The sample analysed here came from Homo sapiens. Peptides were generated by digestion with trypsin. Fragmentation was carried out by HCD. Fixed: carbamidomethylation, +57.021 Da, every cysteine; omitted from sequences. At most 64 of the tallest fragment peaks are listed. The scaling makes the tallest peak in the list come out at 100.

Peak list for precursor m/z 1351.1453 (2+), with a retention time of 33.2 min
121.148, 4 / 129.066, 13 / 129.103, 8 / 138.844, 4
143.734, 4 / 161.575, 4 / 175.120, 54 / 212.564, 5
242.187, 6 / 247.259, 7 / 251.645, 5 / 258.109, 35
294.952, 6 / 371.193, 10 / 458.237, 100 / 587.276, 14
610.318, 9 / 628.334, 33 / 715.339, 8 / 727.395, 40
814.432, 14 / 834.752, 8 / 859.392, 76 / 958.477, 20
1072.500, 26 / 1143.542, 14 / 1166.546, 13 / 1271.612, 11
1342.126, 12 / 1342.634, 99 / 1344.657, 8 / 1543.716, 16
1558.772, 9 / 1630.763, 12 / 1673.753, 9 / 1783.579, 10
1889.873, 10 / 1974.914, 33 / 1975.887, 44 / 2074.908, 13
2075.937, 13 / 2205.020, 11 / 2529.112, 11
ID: GAELKEVSSQESNAQANVGSQEPADR
Posterior probability: 99%
Mods: none
Monoisotopic mass: 2700.2587 Da
Precursor neutral mass: 2700.276 Da
Peak annotations: {"b2": 129.07, "y1": 175.12, "internal LK": 242.19, "b3": 258.11, "b4": 371.19, "y4": 458.24, "y5": 587.28, "b6-18": 610.32, "b6": 628.33, "y6": 715.34, "b7": 727.40, "b8": 814.43, "y8": 859.39, "y10": 1072.50, "y11": 1143.54, "y12": 1271.61, "precursor-18^2": 1342.13, "y13": 1342.63, "y15": 1543.72}